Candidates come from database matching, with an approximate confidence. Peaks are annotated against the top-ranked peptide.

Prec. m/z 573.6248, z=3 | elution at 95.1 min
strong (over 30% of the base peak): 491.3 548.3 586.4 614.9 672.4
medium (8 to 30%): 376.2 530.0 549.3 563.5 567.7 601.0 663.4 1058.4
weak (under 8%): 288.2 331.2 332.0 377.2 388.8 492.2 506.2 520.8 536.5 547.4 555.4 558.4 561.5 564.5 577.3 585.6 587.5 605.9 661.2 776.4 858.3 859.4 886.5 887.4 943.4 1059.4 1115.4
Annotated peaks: 376.2 is y1, 491.3 is y2, 548.3 is y3, 331.2 is y4²⁺, 776.4 is y5, 388.8 is y5²⁺, 943.4 is b8, 1058.4 is b9, 530.0 is b9²⁺, 586.4 is b10²⁺, 614.9 is b11²⁺, 672.4 is b12²⁺, 520.8 is b9-H2O²⁺, 577.3 is b10-H2O²⁺, 663.4 is b12-H2O²⁺, 377.2 is y1 M+1, 492.2 is y2 M+1, 549.3 is y3 M+1, 1059.4 is b9 M+1
Proposed sequence: IVHAFDMEDLGDK[+229.1629] (0.90)
Molecular formula: C73[13C]4H120N17[15N]O24S; Precursor mass error: -1.3 ppm; Share of listed intensity explained: 82%; Cleavages seen: 5 of 12; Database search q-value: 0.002; From protein: CDGSH iron-sulfur domain-containing protein 1 (CISD1, Q9NZ45); Protein positions: 56-68; Taxon: Homo sapiens

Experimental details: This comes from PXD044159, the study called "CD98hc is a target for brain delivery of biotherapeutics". Sample source (organism): Homo sapiens. Proteolysis: trypsin. Spectra from Orbitrap Fusion, fragmentation method CID. Fragments were measured at unit resolution, so match them within 0.5 m/z.